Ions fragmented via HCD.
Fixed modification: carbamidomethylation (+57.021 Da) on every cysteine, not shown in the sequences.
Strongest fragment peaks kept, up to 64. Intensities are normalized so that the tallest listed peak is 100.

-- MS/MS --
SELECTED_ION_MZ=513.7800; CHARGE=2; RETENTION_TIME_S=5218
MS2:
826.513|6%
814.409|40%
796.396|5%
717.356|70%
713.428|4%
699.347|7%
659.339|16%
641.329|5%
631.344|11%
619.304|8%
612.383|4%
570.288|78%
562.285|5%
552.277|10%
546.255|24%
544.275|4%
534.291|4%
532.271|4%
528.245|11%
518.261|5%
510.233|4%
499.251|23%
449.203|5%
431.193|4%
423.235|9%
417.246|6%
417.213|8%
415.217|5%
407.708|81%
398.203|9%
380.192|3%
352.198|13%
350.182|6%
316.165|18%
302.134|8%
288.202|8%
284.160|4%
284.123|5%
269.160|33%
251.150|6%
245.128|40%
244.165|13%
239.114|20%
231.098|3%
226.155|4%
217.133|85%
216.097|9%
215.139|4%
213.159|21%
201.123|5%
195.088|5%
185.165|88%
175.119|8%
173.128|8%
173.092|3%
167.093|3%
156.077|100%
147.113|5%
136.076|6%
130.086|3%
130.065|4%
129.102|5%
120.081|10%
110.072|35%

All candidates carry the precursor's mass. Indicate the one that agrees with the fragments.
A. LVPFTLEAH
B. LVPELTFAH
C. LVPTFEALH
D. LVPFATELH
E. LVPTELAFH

Best fit: D

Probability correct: 0.90
Fragment matches: 110.072 (imm. H); 120.081 (imm. F); 156.077 (y1); 173.092 (internal AT); 185.165 (a2); 213.159 (b2); 217.133 (internal PF-28); 231.098 (internal TE); 245.128 (internal PF); 251.150 (y2-18); 269.160 (y2); 284.123 (internal ATE-18); 302.134 (internal ATE); 316.165 (internal PFA); 380.192 (y3-18); 398.203 (y3); 407.708 (y7^2); 415.217 (internal ATEL); 417.213 (internal PFAT); 449.203 (internal FATE); 499.251 (y4); 546.255 (internal PFATE); 552.277 (y5-18); 570.288 (y5); 659.339 (internal PFATEL); 699.347 (y6-18); 717.356 (y6); 796.396 (y7-18); 814.409 (y7)